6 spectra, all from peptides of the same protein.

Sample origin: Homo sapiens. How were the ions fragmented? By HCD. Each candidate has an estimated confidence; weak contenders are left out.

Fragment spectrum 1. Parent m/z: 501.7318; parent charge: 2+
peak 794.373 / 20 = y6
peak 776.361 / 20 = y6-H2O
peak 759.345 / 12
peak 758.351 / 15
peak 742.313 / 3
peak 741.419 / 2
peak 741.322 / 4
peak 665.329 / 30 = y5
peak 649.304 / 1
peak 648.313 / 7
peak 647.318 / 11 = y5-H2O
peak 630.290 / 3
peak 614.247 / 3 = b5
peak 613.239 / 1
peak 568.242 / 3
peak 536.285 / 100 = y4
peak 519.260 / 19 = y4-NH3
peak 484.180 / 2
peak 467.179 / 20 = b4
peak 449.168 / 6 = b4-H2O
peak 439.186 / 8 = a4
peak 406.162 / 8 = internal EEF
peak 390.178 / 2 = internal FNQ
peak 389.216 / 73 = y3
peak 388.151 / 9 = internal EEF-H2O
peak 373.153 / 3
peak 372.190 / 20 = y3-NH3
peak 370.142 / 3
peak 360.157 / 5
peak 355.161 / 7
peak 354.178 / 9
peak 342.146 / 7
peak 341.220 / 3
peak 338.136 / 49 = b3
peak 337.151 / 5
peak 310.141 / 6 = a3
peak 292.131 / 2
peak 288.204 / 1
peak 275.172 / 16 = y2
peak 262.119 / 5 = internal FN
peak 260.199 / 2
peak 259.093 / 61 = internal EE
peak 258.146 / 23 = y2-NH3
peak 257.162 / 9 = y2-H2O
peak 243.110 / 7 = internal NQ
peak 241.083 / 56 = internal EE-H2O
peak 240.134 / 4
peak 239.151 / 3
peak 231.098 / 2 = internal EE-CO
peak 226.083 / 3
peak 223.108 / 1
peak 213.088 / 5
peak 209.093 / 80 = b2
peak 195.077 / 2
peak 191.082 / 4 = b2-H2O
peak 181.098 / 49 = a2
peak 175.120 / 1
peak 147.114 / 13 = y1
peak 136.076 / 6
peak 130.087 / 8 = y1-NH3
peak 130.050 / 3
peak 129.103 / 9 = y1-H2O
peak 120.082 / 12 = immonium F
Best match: [Gln->pyro-Glu]-QPEEFNQK
Confidence: 0.99

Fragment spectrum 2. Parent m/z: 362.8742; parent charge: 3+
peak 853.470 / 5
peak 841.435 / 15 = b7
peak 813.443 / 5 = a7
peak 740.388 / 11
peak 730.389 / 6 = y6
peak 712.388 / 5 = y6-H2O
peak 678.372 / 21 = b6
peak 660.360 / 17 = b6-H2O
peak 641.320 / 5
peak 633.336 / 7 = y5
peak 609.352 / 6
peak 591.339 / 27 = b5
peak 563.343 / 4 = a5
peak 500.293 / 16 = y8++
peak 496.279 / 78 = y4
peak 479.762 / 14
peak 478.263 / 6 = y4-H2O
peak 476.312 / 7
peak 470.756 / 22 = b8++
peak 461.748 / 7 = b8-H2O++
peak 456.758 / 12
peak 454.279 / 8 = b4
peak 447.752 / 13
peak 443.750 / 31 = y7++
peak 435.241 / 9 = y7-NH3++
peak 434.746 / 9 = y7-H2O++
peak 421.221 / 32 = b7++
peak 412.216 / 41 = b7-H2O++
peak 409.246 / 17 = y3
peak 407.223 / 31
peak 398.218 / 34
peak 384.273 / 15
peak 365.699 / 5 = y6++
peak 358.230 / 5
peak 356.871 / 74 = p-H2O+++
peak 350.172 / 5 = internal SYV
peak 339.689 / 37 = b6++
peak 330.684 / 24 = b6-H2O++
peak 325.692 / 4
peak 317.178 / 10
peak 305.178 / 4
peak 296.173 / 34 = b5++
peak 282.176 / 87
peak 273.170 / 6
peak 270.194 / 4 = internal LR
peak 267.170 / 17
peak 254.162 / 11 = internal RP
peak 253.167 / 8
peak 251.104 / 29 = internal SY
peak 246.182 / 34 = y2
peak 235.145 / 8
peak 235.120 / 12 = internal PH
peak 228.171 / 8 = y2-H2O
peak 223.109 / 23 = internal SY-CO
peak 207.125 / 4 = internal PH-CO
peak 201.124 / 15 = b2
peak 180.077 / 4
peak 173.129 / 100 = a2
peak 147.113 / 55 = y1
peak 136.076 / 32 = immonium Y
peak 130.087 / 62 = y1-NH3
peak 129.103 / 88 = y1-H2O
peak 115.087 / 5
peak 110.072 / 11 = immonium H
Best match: SLRPHSYVK
Confidence: 0.99

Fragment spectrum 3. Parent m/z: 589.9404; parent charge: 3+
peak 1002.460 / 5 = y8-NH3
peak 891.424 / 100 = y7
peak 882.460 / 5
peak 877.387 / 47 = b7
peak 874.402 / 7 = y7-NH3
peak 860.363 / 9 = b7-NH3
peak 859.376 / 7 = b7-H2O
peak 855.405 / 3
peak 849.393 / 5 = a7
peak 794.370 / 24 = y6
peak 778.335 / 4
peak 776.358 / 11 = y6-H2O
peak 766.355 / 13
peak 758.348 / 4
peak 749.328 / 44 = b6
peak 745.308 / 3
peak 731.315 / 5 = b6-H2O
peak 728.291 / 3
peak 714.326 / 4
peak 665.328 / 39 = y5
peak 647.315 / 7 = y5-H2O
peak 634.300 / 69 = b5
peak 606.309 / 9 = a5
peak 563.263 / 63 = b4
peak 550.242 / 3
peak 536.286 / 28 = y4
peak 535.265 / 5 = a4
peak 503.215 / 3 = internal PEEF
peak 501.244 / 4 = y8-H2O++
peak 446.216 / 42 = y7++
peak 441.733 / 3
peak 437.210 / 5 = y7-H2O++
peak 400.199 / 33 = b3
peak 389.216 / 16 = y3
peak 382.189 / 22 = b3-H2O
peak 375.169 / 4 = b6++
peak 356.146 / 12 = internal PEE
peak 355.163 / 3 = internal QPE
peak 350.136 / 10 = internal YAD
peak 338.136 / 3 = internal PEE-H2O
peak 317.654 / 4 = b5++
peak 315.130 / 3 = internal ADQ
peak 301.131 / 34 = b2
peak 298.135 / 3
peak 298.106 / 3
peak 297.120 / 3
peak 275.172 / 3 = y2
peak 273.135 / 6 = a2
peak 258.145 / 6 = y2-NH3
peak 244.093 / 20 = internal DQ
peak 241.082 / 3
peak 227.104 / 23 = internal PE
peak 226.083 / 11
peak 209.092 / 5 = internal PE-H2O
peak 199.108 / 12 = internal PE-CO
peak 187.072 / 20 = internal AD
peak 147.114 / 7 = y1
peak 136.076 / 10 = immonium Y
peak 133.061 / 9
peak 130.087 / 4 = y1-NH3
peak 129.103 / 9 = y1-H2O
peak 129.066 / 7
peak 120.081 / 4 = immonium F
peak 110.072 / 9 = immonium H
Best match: HYVYADQPEEFNQK
Confidence: 0.99

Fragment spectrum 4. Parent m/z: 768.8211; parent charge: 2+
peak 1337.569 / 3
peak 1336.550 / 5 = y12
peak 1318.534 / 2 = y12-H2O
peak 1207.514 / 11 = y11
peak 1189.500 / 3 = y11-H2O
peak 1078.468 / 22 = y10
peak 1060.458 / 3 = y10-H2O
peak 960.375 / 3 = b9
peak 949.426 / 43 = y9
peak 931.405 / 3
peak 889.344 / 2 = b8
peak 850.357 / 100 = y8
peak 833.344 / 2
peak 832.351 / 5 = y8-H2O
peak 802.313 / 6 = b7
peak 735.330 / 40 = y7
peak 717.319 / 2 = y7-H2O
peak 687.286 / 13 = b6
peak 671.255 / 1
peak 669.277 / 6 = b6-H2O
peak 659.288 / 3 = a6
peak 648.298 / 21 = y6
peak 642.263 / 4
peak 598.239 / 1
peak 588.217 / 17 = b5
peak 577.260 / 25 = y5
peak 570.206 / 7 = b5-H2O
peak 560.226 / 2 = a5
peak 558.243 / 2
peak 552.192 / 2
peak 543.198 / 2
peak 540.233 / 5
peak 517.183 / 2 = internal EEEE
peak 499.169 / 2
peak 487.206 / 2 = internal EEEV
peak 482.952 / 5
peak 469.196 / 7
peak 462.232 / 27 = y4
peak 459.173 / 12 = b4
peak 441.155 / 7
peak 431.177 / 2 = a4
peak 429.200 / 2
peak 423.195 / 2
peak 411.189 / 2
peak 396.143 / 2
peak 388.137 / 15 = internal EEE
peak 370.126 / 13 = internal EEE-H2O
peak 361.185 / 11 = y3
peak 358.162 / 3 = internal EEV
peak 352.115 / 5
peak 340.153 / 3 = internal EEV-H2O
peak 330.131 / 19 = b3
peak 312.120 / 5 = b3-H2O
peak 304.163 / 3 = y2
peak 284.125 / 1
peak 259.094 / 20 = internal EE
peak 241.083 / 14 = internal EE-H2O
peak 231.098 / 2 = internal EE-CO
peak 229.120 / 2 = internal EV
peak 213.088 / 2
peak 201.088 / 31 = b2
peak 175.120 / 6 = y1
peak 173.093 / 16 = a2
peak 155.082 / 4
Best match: AEEEEVDSADTGER
Confidence: 0.99

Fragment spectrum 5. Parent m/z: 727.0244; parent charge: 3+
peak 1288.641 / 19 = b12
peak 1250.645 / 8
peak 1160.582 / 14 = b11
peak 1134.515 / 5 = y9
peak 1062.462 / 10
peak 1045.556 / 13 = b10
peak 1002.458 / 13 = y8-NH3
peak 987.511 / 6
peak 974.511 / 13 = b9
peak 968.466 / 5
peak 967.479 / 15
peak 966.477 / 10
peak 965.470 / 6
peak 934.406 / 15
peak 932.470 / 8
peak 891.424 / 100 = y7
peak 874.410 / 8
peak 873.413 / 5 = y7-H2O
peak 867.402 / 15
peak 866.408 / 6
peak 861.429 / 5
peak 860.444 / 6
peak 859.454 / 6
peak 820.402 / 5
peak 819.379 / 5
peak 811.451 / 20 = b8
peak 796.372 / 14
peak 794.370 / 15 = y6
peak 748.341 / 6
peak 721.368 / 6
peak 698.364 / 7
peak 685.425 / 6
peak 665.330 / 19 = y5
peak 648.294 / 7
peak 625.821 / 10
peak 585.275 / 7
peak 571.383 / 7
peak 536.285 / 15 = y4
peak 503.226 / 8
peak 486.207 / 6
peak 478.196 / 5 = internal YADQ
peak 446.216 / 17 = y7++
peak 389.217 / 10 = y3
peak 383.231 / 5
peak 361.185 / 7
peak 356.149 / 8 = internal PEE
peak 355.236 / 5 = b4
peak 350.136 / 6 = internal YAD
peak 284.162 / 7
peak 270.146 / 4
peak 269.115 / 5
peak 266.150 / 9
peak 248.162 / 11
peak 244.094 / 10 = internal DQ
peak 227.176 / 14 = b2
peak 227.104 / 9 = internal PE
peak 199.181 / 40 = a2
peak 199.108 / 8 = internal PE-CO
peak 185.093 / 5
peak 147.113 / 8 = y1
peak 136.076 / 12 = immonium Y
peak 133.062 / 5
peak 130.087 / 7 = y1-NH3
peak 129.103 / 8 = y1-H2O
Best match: ILGAGHYVYADQPEEFNQK
Confidence: 0.99

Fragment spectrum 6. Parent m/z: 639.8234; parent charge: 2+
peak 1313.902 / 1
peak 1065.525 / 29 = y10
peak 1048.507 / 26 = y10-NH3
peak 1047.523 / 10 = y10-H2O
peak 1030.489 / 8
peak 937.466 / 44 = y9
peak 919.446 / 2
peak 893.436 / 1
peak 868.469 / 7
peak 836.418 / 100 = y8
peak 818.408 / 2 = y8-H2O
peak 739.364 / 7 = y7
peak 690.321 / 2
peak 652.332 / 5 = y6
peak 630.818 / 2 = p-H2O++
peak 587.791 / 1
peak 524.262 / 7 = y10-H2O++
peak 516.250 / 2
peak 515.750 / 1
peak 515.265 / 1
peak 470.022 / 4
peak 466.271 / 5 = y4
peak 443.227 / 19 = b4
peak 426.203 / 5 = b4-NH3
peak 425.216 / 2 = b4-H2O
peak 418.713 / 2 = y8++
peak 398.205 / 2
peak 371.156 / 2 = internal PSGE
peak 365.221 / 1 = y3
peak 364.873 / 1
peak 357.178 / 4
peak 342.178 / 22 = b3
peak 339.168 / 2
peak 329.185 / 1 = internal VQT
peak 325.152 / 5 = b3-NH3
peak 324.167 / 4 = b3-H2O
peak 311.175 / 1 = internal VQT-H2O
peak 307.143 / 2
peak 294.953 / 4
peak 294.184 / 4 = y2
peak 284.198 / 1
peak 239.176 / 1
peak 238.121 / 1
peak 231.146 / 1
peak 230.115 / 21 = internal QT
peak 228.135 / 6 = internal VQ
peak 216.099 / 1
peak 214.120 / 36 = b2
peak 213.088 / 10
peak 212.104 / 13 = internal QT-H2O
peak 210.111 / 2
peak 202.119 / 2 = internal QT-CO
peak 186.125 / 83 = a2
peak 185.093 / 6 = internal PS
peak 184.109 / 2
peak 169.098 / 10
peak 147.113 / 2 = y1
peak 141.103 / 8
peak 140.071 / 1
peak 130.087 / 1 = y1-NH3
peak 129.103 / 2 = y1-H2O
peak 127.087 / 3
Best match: NVQTPSGETAFK
Confidence: 0.99

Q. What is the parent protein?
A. 1-acylglycerol-3-phosphate O-acyltransferase ABHD5 (ABHD5, Q8WTS1).

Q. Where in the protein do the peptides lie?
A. AEEEEVDSADTGER (3-16), NVQTPSGETAFK (253-264), SLRPHSYVK (310-318), ILGAGHYVYADQPEEFNQK (322-340), HYVYADQPEEFNQK (327-340), QPEEFNQK (333-340).

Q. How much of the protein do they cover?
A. Together they cover 54 out of 349 residues (15%).